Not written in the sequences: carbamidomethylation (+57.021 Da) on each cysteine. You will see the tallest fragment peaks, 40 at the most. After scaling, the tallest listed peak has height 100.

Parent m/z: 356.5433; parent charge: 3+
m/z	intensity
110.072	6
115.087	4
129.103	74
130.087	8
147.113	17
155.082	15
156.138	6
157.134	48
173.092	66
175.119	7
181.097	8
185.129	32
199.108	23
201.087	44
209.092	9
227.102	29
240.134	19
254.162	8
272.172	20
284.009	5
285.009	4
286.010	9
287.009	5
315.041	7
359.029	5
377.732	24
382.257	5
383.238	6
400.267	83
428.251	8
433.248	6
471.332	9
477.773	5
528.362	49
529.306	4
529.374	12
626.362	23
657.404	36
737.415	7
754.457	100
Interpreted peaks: y1 +K at 147.113; y3 +PR at 400.267; y4 +K at 528.362; y5 +E at 657.404; y6 +P at 754.457; y6++ at 377.732; y8++ +AE at 477.773; b2 +LA at 185.129; y1-H2O at 129.103; y1-NH3 at 130.087; y3-H2O at 382.257; y3-NH3 at 383.238; y7-H2O++ at 433.248; a2 at 157.134; int AE-CO at 173.092; int EP-CO at 199.108; int AE at 201.087; int EP-H2O at 209.092; int EP at 227.102; int PR at 254.162
Shortlist:
1. LAEPEKPRK	90%
Modifications: none
Elemental formula: C47H82N14O14
Calculated monoisotopic mass: 1066.6135 Da
Organism: Homo sapiens
Precursor neutral mass: 1066.608 Da
Order not shown by the fragments: P7-R8

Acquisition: In terms of species, the sample is from Homo sapiens. Sample details: strain: HEK293T; material: cells; method: Q Exactive, data-dependent MS/MS. Digest: trypsin. Fragmented by HCD.